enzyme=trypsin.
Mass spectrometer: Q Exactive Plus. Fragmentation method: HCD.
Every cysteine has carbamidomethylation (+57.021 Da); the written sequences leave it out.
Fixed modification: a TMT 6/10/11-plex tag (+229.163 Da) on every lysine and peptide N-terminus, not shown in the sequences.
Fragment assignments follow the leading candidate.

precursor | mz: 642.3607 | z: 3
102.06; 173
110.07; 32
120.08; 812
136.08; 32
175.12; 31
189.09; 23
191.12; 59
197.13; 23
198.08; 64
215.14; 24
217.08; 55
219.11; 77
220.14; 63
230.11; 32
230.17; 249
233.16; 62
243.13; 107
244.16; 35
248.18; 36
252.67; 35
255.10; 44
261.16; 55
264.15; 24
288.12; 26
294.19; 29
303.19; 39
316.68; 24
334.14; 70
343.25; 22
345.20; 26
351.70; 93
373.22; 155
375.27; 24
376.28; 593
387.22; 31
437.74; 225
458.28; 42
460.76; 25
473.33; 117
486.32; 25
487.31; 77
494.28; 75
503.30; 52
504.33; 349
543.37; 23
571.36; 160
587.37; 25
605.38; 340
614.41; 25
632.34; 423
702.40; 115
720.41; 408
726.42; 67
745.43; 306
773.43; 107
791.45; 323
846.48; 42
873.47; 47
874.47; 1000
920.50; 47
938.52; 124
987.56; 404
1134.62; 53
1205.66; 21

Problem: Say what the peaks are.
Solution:
y1	376.28
y2	504.33
y2++	252.67
y3	605.38
y3++	303.19
y4	720.41
y5	791.45
y6	938.52
b3	503.30
b4	632.34
b5	745.43
b6	874.47
b7	987.56
b8	1134.62
b9	1205.66
y2-H2O	486.32
y2-NH3	487.31
y2-NH3++	244.16
y3-H2O	587.37
y3-H2O++	294.19
y4-H2O	702.40
y4-H2O++	351.70
y5-H2O	773.43
y5-H2O++	387.22
y6-H2O	920.50
y6-H2O++	460.76
a6	846.48
int. DT-CO	189.09
int. FA-CO	191.12
int. EL-CO	215.14
int. DT	217.08
int. FA	219.11
int. TQ	230.11
int. LF-CO	233.16
int. EL	243.13
int. LF	261.16
int. ADT	288.12
int. FAD	334.14
immonium E	102.06
immonium F	120.08
intact tag	230.17

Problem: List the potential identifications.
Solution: TTAELELFADTQK
Conf.: 99%

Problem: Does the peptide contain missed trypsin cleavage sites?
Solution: Zero missed sites.

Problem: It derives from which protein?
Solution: Hydantoinase/oxoprolinase family protein (DQK91_07340, A0A6P1ZMB1), residues 458 to 470.

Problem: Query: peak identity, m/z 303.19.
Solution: The peak at m/z 303.19 belongs to y3++, i.e. the last 3 residues (TQK), charge 2+.